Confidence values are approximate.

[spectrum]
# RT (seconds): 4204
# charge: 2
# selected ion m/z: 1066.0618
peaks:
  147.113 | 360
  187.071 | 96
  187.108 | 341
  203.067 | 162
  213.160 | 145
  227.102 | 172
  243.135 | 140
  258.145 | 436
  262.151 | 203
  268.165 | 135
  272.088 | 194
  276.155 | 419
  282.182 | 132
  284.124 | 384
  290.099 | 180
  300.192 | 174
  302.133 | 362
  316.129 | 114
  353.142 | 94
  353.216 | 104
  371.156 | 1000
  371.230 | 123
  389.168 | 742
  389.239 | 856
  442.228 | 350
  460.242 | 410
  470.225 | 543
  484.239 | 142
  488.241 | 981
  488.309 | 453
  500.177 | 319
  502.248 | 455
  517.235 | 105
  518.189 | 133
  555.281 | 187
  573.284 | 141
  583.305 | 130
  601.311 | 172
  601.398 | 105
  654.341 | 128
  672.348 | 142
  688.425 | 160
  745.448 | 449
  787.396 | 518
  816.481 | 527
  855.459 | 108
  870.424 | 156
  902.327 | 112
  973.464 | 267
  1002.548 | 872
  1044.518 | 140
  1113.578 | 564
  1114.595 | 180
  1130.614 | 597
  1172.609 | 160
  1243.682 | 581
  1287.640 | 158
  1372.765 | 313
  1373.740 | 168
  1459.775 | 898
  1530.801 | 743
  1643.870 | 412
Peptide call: VSDSVLASEIQGEAGSLVIEK
Estimated confidence: 99%
Next best: none
Molecular formula: C91H155N23O35
Monoisotopic mass: 2130.1056 Da
Mass error: +1.6 ppm
From protein: Uncharacterized oxidoreductase YgjR (ygjR, P42599)
Protein positions: 231-251
Taxon: Escherichia coli
Measured neutral mass: 2130.109 Da
Order taken from the database: V1-S2, S8-E9, G12-E13
Fragment annotation: 147.11 -> y1; 187.07 -> internal GE; 187.11 -> b2; 203.07 -> internal SD; 213.16 -> internal VL; 243.14 -> internal EI; 258.15 -> y2-H2O; 272.09 -> internal SDS-H2O; 276.16 -> y2; 282.18 -> internal SVL-H2O; 284.12 -> b3-H2O; 290.10 -> internal SDS; 300.19 -> internal SVL; 302.13 -> b3; 371.16 -> b4-H2O; 371.23 -> y3-H2O; 389.17 -> b4; 389.24 -> y3; 460.24 -> a5; 470.23 -> b5-H2O; 488.24 -> b5; 488.31 -> y4; 583.31 -> b6-H2O; 601.31 -> b6; 601.40 -> y5; 654.34 -> b7-H2O; 672.35 -> b7; 688.43 -> y6; 745.45 -> y7; 816.48 -> y8; 870.42 -> b9-H2O; 1002.55 -> y10; 1113.58 -> y11-NH3; 1130.61 -> y11; 1243.68 -> y12; 1459.78 -> y14; 1530.80 -> y15; 1643.87 -> y16

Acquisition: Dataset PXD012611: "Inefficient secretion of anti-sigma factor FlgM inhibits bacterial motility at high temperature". Species of origin: Escherichia coli. The study compares the proteome and transcriptome of Escherichia coli grown at 37°C and at febrile 42°C to explain why motility drops at high temperature. Proteomes were measured by data-independent acquisition, with a project-specific spectral library built from a pooled peptide sample split into high-pH fractions. Recorded for this sample: run type: fraction series; material: cells; pool: peptides of all growth temperatures (37°C and 42°C); extract: high pH reversed-phase peptide fraction. The protease here was trypsin. Data acquired on Q Exactive.